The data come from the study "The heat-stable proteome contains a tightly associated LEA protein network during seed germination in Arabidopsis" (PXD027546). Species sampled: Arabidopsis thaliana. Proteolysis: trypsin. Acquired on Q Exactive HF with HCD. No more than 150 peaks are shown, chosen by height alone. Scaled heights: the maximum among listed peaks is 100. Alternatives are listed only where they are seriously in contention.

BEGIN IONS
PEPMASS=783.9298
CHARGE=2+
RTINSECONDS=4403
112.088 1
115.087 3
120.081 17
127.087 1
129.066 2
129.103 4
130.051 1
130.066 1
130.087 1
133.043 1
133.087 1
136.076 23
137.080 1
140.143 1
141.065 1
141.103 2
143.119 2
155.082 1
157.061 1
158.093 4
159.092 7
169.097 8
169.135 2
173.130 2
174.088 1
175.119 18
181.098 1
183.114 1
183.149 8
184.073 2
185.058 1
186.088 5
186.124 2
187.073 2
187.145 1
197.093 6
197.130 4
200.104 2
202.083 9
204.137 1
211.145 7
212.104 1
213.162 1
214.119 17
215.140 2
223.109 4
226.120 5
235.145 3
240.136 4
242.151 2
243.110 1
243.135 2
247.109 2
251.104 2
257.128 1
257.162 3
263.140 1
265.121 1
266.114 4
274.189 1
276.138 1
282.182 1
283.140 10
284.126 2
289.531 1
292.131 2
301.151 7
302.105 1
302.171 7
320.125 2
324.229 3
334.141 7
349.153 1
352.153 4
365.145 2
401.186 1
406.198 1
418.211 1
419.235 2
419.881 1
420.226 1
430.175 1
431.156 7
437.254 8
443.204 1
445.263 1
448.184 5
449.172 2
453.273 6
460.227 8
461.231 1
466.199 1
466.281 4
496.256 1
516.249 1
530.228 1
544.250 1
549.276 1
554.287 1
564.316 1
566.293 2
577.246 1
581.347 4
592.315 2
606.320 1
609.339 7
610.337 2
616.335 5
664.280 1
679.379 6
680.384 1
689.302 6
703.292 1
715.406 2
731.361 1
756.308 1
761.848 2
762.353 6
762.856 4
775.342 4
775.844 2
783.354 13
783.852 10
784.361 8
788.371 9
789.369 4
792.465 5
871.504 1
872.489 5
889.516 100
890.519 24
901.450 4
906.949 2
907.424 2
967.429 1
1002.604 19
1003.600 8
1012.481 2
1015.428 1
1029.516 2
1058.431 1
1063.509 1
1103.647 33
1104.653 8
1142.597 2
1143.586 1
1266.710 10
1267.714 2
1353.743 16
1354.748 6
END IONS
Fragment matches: 175.119 y1 +R, 274.189 y2 +V, 437.254 y3 +Y, 566.293 y4 +E, 679.379 y5 +L, 792.465 y6 +I, 889.516 y7 +P, 445.263 y7++, 1002.604 y8 +L, 1103.647 y9 +T, 1266.710 y10 +Y, 1353.743 y11 +S, 214.119 b2 +VN, 301.151 b3 +S, 158.093 y1-NH3, 257.162 y2-NH3, 420.226 y3-NH3, 871.504 y7-H2O, 872.489 y7-NH3, 197.093 b2-NH3, 283.140 b3-H2O, 284.126 b3-NH3, 186.124 a2, 174.088 int. NS-CO, 183.149 int. LP-CO, 184.073 int. NS-H2O, 187.145 int. TL-CO, 197.130 int. TL-H2O, 202.083 int. NS, 211.145 int. LP, 215.140 int. TL, 223.109 int. SY-CO, 235.145 int. YV-CO, 243.135 int. LE, 247.109 int. YT-H2O, 251.104 int. SY, 263.140 int. YV, 265.121 int. YT, 324.229 int. LPI, 334.141 int. SYT-H2O, 352.153 int. SYT, 365.145 int. NSY, 406.198 int. LEY, 453.273 int. PILE, 616.335 int. PILEY, 715.406 int. PILEYV, 112.088 R-NH3 immonium, 136.076 Y immonium, 137.080 Y immonium M+1, 680.384 y5 M+1, 890.519 y7 M+1, 1003.600 y8 M+1, 1104.653 y9 M+1, 1267.714 y10 M+1, 1354.748 y11 M+1
Best match: VNSYTLPILEYVR [99%]
Modified residues: none
Chemical formula: C73H115N17O21
Calculated monoisotopic mass: 1565.8453 Da
Intensity explained: 62%
Observed mass: 1565.845 Da